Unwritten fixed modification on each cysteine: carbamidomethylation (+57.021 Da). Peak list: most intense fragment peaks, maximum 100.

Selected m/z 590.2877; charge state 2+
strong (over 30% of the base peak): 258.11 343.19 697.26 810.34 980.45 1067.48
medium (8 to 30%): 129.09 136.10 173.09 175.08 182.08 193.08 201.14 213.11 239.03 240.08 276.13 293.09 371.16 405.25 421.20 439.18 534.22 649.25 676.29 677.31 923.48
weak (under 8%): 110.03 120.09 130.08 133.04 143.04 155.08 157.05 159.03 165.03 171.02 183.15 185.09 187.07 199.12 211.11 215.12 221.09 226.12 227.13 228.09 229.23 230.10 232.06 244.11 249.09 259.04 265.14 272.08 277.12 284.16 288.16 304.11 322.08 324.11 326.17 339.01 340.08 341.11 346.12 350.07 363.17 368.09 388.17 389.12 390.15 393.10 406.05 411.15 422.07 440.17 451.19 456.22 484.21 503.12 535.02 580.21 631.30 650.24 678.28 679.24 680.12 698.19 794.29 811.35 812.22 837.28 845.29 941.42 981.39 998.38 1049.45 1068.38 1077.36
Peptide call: KYGGPPPDSVY (98%)
Monoisotopic mass: 1178.5608 Da | Precursor error: +0.0 ppm | Share of listed intensity explained: 26% | Observed mass: 1178.561 Da | Specificity: one end was not made by the enzyme | Stretches of unproven order: K1-P5, S9-V10
Fragment assignments: Imm-Y = 136.10, y1 = 182.08, y3 = 368.09, b4-H2O = 388.17, b5 = 503.12, y5 = 580.21, y6 = 677.31, y6 M+1 = 678.28, b7 = 697.26, b7 M+1 = 698.19, b8-H2O = 794.29, b10-H2O = 980.45, b10 = 998.38

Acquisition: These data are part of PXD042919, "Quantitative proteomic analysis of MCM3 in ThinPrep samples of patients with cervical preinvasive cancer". The analysed material came from Homo sapiens. Sample conditions: material: cervical cytology cells (ThinPrep liquid-based sample); method: Orbitrap Fusion Lumos, DDA. For digestion, trypsin was used. Fragment tolerance: 0.5 m/z.